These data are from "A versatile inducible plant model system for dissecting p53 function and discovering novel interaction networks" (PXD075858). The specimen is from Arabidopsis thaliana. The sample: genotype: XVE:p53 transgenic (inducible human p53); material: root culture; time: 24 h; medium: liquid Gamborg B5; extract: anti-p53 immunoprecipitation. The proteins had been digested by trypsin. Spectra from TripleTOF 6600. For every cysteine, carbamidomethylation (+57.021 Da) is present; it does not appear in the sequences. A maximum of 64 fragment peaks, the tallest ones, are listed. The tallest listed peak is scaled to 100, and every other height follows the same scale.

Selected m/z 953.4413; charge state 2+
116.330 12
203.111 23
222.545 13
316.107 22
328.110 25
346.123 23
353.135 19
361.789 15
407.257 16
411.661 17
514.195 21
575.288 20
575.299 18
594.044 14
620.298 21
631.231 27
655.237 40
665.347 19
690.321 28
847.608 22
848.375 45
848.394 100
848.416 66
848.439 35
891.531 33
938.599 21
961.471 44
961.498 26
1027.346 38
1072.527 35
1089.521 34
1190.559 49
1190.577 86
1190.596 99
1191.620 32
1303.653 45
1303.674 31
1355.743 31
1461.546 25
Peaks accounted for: {"b3-H2O": 328.110, "b3": 346.123, "y5": 575.299, "y6": 690.321, "y8": 848.394, "y9": 961.471, "y10-NH3": 1072.527, "y10": 1089.521, "y11": 1190.596, "y12": 1303.674}
Candidates, best first:
  ESEADALTQIGTDELEGK (0.90)
Chemical formula: C78H128N20O35
Monoisotopic mass: 1904.8851 Da
Mass error: -8.9 ppm
Cleavages seen: 8 of 17
Peptide ends: one end was not made by the enzyme
Stretches of unproven order: E1-E3, A4-A6, G11-T12, E14-K18